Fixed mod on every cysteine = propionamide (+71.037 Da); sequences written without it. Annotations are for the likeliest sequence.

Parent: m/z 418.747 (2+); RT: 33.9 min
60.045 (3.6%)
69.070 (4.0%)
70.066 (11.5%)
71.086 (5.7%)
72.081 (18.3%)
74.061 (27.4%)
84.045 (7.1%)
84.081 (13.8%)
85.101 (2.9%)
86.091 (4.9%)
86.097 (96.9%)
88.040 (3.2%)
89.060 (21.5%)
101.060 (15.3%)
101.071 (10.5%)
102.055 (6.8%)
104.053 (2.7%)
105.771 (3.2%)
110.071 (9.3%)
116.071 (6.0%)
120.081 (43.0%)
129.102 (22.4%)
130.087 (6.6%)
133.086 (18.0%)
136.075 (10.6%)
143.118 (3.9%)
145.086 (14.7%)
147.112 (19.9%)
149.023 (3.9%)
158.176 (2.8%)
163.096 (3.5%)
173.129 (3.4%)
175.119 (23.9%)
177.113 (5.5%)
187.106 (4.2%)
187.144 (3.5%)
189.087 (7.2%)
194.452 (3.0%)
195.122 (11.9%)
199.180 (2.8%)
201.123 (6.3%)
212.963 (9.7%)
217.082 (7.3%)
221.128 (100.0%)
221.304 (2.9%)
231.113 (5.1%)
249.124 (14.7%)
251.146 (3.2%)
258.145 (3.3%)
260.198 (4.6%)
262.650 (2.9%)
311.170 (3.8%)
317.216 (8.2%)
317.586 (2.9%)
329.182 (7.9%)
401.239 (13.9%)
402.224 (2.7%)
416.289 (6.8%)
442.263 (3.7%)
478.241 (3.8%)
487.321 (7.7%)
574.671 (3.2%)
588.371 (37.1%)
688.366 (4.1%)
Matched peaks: y1 (147.11); y2 (260.20); y3 (317.22); y4 (416.29); y5 (487.32); y6 (588.37); b2 (249.12); y1-H2O (129.10); y1-NH3 (130.09); b2-H2O (231.11); a1 (74.06); a2 (221.13); internal TAVG (329.18); imm V (72.08); imm K-NH3 (84.08); imm L/I (86.10); imm F (120.08)
Possible peptides:
1) TFTAVGIK [99%]
Modified residues: none | Calculated monoisotopic mass: 835.4804 Da | Cleavages seen: 6 of 7 | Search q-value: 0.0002 | Protein's organism: Bos taurus | Stretches of unproven order: T1-F2

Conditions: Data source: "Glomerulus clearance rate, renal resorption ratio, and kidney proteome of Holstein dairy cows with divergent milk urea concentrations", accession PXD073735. The material is from Bos taurus. The sample: strain: German Holstein; material: kidney cortex and medulla; medium: total mixed ration, 15% crude protein. Protein digestion was performed with trypsin. Instrument: Q Exactive HF.